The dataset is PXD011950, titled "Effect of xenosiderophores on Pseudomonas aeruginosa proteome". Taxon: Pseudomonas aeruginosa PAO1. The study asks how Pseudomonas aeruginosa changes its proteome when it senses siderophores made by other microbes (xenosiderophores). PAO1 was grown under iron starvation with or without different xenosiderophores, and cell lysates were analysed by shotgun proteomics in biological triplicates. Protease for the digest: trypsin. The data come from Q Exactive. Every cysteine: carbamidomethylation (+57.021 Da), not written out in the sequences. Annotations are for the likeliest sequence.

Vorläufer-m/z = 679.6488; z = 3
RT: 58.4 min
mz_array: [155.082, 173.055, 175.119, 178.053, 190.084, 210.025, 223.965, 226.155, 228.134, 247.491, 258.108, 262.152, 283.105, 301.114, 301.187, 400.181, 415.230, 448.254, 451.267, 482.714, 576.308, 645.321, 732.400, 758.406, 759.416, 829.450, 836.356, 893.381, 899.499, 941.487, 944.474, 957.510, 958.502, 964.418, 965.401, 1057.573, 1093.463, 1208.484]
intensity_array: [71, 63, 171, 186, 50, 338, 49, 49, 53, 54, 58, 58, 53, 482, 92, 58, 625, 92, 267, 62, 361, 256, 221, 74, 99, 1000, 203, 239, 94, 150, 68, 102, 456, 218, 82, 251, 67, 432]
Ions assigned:
mz,ion
155.082,PG internal
175.119,y1
228.134,VQ internal
258.108,GAE internal
262.152,y2
415.230,y8²⁺
448.254,y4
482.714,b9²⁺
576.308,y5
732.400,y7
829.450,y8
836.356,b7
893.381,b8
944.474,y9
964.418,b9
1093.463,b10
1208.484,b11
Proposed peptide: SENRDYAGAEDPGVQSVSR
Certainty: 0.99
PTMs: none | Molecular formula: C82H129N27O34 | Monoisotopic mass: 2035.9195 Da | Precursor error: +2.5 ppm | Protein: Transaldolase (tal, Q9I047) | Residues: 182-200 | Organism: Pseudomonas aeruginosa | Observed mass: 2035.925 Da